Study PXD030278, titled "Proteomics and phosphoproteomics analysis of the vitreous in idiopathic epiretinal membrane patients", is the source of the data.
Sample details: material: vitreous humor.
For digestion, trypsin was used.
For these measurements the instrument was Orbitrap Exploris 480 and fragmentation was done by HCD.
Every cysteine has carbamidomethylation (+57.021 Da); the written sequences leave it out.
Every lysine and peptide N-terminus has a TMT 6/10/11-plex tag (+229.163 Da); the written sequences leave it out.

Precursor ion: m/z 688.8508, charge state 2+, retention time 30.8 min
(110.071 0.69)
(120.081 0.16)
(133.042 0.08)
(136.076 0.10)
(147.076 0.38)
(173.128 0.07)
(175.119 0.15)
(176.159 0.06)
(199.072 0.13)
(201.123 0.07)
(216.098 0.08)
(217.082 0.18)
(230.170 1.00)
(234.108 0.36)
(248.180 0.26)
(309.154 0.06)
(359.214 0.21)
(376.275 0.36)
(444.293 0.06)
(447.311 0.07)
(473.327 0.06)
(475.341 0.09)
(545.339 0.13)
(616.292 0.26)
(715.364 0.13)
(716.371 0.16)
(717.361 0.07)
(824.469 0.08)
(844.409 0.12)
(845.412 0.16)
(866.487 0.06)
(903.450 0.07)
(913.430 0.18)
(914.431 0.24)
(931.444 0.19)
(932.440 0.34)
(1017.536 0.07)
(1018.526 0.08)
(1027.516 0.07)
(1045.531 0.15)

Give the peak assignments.
y1 at 147.076 | y2 at 234.108 | b1 at 359.214 | b3 at 616.292 | b4 at 715.364 | b5 at 844.409 | b6 at 931.444 | y2-H2O at 216.098 | y2-NH3 at 217.082 | b6-H2O at 913.430 | a6 at 903.450 | imm(C(cam)) at 133.042 | whole tag at 230.170

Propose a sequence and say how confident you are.
EPCVESLVSQ
Confidence in the match: confident, 99%
Close rivals: none

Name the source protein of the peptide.
Apolipoprotein A-II (APOA2, P02652), residues 27 to 36.